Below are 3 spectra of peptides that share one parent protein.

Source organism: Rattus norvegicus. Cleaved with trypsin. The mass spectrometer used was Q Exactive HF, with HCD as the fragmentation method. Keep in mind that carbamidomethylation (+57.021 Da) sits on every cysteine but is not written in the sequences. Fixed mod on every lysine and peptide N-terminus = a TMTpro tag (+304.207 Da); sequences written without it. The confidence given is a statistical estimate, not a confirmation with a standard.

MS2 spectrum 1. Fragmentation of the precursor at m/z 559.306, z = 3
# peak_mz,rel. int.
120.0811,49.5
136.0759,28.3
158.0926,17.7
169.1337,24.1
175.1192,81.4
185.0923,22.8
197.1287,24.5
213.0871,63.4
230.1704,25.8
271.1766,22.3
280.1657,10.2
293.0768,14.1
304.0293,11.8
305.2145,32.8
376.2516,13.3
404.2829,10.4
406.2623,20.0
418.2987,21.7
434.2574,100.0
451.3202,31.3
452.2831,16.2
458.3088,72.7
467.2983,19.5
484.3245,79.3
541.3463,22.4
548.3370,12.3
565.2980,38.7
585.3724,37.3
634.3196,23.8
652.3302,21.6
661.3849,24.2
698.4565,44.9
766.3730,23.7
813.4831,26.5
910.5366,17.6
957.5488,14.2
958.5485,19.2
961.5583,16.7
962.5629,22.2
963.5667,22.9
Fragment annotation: y(1) = 175.1192 | y(4) = 484.3245 | y(5) = 585.3724 | y(6) = 698.4565 | y(7) = 813.4831 | y(8) = 910.5366 | b(1) = 434.2574 | b(2) = 565.2980 | b(3) = 652.3302 | b(4) = 766.3730 | y(1)-NH3 = 158.0926 | y(2)-NH3 = 271.1766 | y(4)-NH3 = 467.2983 | b(3)-H2O = 634.3196 | a(1) = 406.2623 | PV-CO internal = 169.1337 | PD-CO internal = 185.0923 | PV internal = 197.1287 | PD internal = 213.0871 | tag ion = 305.2145
What it could be:
1. EMSNPDITPVLR, secure

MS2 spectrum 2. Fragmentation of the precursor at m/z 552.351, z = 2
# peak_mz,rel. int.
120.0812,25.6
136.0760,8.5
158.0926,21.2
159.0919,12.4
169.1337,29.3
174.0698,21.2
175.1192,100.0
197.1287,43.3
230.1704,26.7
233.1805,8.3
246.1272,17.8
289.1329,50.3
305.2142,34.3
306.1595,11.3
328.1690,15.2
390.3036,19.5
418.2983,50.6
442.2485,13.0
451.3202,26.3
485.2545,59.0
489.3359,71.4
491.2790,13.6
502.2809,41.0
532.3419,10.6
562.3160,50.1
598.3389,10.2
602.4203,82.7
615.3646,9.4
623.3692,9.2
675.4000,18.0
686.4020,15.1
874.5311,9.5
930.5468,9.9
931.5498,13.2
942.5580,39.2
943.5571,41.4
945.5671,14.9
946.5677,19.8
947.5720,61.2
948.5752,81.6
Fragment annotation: y(1) = 175.1192 | y(2) = 306.1595 | y(4) = 502.2809 | y(5) = 615.3646 | y(6) = 686.4020 | b(1) = 418.2983 | b(2) = 489.3359 | b(3) = 602.4203 | y(1)-NH3 = 158.0926 | y(2)-NH3 = 289.1329 | y(4)-NH3 = 485.2545 | y(5)-NH3 = 598.3389 | a(1) = 390.3036 | PV-CO internal = 169.1337 | PV internal = 197.1287 | PVM internal = 328.1690 | tag ion = 305.2142
What it could be:
1. LALPVMR, secure

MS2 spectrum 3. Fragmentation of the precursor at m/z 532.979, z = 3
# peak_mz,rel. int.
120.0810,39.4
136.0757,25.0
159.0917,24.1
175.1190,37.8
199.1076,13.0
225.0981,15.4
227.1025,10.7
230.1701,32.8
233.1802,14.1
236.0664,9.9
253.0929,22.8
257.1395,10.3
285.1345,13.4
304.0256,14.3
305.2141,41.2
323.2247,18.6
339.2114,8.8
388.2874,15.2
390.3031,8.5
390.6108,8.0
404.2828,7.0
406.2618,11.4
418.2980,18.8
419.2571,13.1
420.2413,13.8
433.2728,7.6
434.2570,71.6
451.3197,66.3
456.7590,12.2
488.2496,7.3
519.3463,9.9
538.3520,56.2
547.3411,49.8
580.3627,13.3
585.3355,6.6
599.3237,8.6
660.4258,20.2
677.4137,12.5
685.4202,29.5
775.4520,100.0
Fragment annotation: y(1) = 451.3197 | y(2) = 538.3520 | y(3) = 685.4202 | b(1) = 434.2570 | b(2) = 547.3411 | b(3) = 660.4258 | b(4) = 775.4520 | b(5)++ = 456.7590 | a(1) = 406.2618 | a(2) = 519.3463 | DH-CO internal = 225.0981 | DH internal = 253.0929 | HF-CO internal = 257.1395 | HF internal = 285.1345 | imm. F = 120.0810 | tag ion = 305.2141
What it could be:
1. EILDHFSK, secure

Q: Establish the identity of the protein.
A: Estradiol 17-beta-dehydrogenase 2 (Hsd17b2, Q62730).

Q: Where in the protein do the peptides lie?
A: EILDHFSK (283-290), LALPVMR (306-312), EMSNPDITPVLR (313-324).

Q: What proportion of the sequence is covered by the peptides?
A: Covered: 27 of 381 residues = 7%.